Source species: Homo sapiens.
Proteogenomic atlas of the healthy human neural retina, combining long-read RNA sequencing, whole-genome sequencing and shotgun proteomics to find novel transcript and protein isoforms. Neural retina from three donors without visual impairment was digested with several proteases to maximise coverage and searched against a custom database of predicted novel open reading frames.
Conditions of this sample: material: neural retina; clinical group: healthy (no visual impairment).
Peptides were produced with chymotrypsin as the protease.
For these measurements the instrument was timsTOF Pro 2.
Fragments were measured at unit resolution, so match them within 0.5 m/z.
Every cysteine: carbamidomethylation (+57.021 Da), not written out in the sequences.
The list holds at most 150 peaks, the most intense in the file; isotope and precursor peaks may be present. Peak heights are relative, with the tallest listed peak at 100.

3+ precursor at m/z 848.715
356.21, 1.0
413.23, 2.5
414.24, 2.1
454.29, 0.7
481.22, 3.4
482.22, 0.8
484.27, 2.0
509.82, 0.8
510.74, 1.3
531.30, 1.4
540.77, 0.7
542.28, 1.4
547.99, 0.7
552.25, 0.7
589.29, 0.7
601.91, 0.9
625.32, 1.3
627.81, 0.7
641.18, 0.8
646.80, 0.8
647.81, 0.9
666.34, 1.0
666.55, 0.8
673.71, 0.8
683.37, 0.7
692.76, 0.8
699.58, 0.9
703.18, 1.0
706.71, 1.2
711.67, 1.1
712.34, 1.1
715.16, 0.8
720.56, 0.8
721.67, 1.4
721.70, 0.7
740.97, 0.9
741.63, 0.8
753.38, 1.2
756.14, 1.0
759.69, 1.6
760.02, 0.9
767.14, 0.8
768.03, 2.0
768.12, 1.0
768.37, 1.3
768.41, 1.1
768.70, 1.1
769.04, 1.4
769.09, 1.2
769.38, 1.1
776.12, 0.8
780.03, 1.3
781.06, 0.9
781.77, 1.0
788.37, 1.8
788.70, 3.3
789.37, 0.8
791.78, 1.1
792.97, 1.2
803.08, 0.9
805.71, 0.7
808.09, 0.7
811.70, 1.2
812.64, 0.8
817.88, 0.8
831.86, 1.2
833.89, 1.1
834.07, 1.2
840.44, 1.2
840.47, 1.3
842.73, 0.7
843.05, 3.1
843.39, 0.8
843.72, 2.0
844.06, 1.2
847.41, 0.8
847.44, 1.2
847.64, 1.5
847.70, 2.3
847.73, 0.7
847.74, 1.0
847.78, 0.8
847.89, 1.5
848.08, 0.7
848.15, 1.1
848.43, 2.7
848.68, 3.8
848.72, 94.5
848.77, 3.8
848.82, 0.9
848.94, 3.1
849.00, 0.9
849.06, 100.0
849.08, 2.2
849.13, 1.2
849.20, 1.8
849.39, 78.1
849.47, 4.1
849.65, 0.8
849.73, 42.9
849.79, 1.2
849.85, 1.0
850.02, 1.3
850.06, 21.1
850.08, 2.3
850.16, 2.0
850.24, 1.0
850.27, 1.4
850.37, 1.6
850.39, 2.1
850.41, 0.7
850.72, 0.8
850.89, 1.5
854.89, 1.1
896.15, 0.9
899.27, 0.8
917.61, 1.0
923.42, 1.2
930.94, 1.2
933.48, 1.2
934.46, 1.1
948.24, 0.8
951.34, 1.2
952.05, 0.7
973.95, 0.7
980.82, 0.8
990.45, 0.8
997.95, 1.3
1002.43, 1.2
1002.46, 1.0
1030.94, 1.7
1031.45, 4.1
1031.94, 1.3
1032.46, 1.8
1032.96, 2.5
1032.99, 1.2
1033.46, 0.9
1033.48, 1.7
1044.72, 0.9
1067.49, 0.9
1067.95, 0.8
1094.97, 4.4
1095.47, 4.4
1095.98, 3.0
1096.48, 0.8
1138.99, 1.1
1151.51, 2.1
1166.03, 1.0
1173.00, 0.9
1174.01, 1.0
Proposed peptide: (ac)-AELGAGGDGHRGGDGAVRSETAPDSY
ID confidence: 0.90
Modifications: acetylation on the N-terminus
Theoretical neutral mass: 2543.1273 Da
Matched intensity: 6%
Cleavages seen: 9 of 25
Explained peaks:
1095.47: y(23)++
1031.45: y(21)++
481.22: y(4)
843.05: p-H2O+++
1032.96: b(22)++
413.23: b(4)
1151.51: y(24)++
484.27: b(5)
1002.43: y(20)++
356.21: b(3)
482.22: y(4) isotope
646.80: b(14)++
973.95: y(19)++
552.25: y(5)